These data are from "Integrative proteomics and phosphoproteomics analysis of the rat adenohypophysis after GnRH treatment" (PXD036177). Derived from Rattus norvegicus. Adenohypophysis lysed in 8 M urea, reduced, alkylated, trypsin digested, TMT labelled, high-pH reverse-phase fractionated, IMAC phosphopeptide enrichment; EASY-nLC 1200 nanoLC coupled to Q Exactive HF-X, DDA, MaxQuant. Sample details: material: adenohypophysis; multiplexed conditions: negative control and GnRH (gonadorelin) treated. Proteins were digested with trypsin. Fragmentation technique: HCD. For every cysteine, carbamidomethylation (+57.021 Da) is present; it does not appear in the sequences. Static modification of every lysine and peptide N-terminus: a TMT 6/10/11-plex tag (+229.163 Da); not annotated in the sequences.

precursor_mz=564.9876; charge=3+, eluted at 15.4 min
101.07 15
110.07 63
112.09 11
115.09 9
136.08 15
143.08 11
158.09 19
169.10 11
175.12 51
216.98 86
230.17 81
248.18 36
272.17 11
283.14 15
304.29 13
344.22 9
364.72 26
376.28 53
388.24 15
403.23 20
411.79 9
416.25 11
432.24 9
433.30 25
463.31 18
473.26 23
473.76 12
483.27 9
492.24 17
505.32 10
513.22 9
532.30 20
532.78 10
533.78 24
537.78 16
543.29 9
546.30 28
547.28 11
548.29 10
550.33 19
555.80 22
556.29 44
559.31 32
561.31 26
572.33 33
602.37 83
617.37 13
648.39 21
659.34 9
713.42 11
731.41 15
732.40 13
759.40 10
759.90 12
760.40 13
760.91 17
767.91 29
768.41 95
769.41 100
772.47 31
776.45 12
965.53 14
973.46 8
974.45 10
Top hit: NLDRPHEPEK
Match confidence: confident
Other contenders: n/a
Mods: only the fixed ones; Monoisotopic mass: 1691.9361 Da; Error: +2.9 ppm; Matched intensity: 36%; Backbone bonds with an ion: 7 of 9; Measured neutral mass: 1691.941 Da; Residues whose order the peaks leave open: L2-D3, P5-H6
Labelled peaks: Imm-H (110.07), Imm-R-NH3 (112.09), intact tag (230.17), b1 (344.22), b4++ (364.72), y1 (376.28), b6-NH3++ (473.26), y6++ (483.27), y2 (505.32), b7-NH3++ (537.78), b7++ (546.30), precursor-NH3+++ (559.31), y7++ (561.31), b3 (572.33), y3 (602.37), b9++ (659.34), y4-H2O (713.42), y4 (731.41), y6 (965.53)